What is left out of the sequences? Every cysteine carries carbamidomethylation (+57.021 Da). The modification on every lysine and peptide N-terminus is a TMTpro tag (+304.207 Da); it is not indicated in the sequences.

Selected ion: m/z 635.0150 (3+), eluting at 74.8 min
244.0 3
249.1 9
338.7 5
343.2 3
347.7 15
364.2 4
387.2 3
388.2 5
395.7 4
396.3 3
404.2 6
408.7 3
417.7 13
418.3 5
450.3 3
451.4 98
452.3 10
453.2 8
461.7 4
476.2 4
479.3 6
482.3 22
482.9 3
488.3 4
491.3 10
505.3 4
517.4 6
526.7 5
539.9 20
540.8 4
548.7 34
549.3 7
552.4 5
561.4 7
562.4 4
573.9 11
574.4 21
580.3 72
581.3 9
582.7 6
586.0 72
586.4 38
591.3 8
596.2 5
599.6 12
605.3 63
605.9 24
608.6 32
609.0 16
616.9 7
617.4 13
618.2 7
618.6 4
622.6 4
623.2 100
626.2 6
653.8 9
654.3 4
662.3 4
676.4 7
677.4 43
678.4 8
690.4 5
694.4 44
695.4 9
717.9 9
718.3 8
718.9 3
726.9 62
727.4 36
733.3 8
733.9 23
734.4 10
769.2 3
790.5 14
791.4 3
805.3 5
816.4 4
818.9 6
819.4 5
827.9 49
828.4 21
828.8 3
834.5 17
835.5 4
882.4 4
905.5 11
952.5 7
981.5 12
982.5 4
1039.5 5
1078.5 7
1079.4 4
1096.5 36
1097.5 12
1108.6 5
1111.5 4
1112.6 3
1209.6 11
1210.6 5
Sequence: AEIDTFDLNEK, probability 0.99
Chemical formula: C72[13C]14H137N15[15N]4O28
Monoisotopic mass: 1902.0232 Da
Error: +0.0 ppm
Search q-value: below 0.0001
Protein: Inositol transport system sugar-binding protein (KY5_6626, A0A291QJK5)
Location: 258-268
Neutral mass: 1902.023 Da
Explained peaks:
* 347.7 = y3++
* 417.7 = b5++
* 451.4 = y1+
* 452.3 = y1+ isotope
* 461.7 = y5++
* 482.3 = b6-H2O++
* 491.3 = b6++
* 505.3 = b2+
* 539.9 = b7-H2O++
* 548.7 = b7++
* 580.3 = y2+
* 581.3 = y2+ isotope
* 586.0 = y7++
* 605.3 = b8++
* 676.4 = y3-H2O+
* 677.4 = y3-NH3+
* 678.4 = y3-NH3+ isotope
* 694.4 = y3+
* 695.4 = y3+ isotope
* 717.9 = b10-H2O++
* 726.9 = b10++
* 733.3 = b4+
* 790.5 = y4-NH3+
* 791.4 = y4-NH3+ isotope
* 816.4 = b5-H2O+
* 834.5 = b5+
* 835.5 = b5+ isotope
* 905.5 = y5-NH3+
* 981.5 = b6+
* 982.5 = b6+ isotope
* 1078.5 = b7-H2O+
* 1079.4 = b7-H2O+ isotope
* 1096.5 = b7+
* 1097.5 = b7+ isotope
* 1209.6 = b8+
* 1210.6 = b8+ isotope

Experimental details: The origin of the sample is Streptomyces formicae. Sample conditions: material: whole-cell biomass; medium: SFM agar; time: 5 days growth. Proteolytic enzyme: trypsin. MS/MS on Orbitrap Eclipse, fragmentation by CID. Fragment masses are of low resolution, good to about 0.5 m/z.